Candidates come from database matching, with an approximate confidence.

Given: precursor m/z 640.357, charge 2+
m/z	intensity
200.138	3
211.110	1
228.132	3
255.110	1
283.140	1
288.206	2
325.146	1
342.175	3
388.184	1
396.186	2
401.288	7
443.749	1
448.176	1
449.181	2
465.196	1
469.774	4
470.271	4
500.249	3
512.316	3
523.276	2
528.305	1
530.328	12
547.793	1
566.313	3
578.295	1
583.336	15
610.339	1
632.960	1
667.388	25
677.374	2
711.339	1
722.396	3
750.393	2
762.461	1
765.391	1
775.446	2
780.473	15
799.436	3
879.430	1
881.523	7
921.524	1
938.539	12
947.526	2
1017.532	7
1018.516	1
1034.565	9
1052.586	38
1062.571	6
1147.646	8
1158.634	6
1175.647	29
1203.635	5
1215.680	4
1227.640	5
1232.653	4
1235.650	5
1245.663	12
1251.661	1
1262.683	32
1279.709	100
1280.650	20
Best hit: NLNGTLHELLR
ID confidence: almost certain
Alternatives: none
Molecular formula: C55H94N18O17
Cleavages seen: 9 of 10
Assignments:
200.138	3	a2
211.110	1	b2-NH3
228.132	3	b2
255.110	1	?
283.140	1	?
288.206	2	y2
325.146	1	b3-NH3
342.175	3	b3
388.184	1	?
396.186	2	?
401.288	7	y3
443.749	1	?
448.176	1	?
449.181	2	?
465.196	1	?
469.774	4	y8²⁺
470.271	4	y8²⁺ iso1
500.249	3	b5
512.316	3	y4-H2O
523.276	2	?
528.305	1	?
530.328	12	y4
547.793	1	?
566.313	3	?
578.295	1	?
583.336	15	y10²⁺
610.339	1	?
632.960	1	?
667.388	25	y5
677.374	2	?
711.339	1	?
722.396	3	a7
750.393	2	b7
762.461	1	y6-H2O
765.391	1	?
775.446	2	?
780.473	15	y6
799.436	3	?
879.430	1	b8
881.523	7	y7
921.524	1	y8-NH3
938.539	12	y8
947.526	2	?
1017.532	7	?
1018.516	1	?
1034.565	9	y9-H2O
1052.586	38	y9
1062.571	6	?
1147.646	8	y10-H2O
1158.634	6	?
1175.647	29	?
1203.635	5	?
1215.680	4	?
1227.640	5	?
1232.653	4	?
1235.650	5	?
1245.663	12	?
1251.661	1	?
1262.683	32	?
1279.709	100	parent
1280.650	20	?

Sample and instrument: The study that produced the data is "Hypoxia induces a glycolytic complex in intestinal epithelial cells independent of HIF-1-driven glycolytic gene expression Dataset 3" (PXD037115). Organism of origin: Homo sapiens. Recorded for this sample: strain: Caco-2; material: cells. The sample was digested using trypsin. The instrument used was Q Exactive. Note that fragments of known charge are reported as if singly charged.